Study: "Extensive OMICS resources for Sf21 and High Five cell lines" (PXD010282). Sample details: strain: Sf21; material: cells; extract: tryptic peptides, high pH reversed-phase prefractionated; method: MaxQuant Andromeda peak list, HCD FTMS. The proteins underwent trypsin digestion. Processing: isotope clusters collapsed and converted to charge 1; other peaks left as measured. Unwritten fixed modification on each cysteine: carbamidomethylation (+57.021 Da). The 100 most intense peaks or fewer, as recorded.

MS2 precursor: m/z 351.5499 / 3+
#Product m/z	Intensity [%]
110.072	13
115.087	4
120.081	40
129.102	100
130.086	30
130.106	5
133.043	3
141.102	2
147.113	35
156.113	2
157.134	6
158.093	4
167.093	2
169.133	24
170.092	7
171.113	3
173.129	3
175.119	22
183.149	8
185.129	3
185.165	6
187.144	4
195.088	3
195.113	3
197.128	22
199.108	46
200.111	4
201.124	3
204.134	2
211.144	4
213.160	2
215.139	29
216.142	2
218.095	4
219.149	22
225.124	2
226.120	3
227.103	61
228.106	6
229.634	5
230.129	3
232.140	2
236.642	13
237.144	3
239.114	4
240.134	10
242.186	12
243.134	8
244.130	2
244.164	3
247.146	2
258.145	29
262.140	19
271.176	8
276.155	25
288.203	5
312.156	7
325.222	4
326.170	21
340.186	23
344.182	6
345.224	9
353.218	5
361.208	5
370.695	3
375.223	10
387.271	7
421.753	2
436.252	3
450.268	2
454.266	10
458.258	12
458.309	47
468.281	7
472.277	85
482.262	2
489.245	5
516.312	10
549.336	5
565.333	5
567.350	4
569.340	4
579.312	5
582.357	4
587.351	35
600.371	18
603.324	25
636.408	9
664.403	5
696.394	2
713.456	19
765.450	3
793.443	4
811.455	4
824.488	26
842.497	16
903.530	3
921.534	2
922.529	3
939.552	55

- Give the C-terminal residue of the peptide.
  Lysine (K)

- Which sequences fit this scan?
  1) LPELKPVEK 0.99

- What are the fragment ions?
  [(147.113, "y1"), (276.155, "y2"), (375.223, "y3"), (472.277, "y4"), (236.642, "y4²⁺"), (600.371, "y5"), (713.456, "y6"), (842.497, "y7"), (421.753, "y7²⁺"), (939.552, "y8"), (211.144, "b2"), (340.186, "b3"), (129.102, "y1-H2O"), (130.086, "y1-NH3"), (258.145, "y2-H2O"), (454.266, "y4-H2O"), (582.357, "y5-H2O"), (824.488, "y7-H2O"), (921.534, "y8-H2O"), (922.529, "y8-NH3"), (183.149, "a2"), (325.222, "internal KPV"), (326.170, "internal PVE"), (468.281, "internal PELK"), (565.333, "internal PELKP"), (664.403, "internal PELKPV"), (130.106, "y1-H2O+i"), (237.144, "y4²⁺+i")]

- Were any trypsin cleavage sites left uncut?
  None were missed.

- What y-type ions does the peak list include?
  y1, y2, y3, y4, y5, y6, y7 and y8.

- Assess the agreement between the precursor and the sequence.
  theoretical_mz=351.5499; error=+0.1 ppm.